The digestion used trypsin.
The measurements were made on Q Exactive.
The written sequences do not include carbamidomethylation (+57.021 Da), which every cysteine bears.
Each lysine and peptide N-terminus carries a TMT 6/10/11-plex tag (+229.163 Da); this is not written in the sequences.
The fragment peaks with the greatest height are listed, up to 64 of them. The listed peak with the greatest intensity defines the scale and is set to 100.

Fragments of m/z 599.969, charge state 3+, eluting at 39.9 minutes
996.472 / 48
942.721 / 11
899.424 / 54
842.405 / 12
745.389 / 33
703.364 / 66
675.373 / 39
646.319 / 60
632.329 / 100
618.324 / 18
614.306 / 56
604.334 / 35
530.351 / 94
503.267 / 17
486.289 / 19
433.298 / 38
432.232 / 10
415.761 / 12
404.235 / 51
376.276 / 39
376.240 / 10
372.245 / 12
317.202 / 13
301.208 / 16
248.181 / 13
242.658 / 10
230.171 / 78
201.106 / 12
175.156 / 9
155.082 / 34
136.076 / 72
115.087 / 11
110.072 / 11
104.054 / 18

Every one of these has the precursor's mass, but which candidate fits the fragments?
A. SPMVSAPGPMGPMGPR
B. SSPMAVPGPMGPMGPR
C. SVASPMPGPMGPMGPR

Select B (SSPMAVPGPMGPMGPR). b and y ions matched to peaks: 5 for A, 8 for B and 5 for C.

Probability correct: 0.99
Assignments:
104.054: imm M
230.171: cleaved tag
317.202: b_1+
376.240: a_2+
404.235: b_2+
604.334: a_4+
614.306: y_6+
632.329: b_4+
675.373: a_5+
703.364: b_5+
842.405: y_8+
899.424: y_9+
996.472: y_10+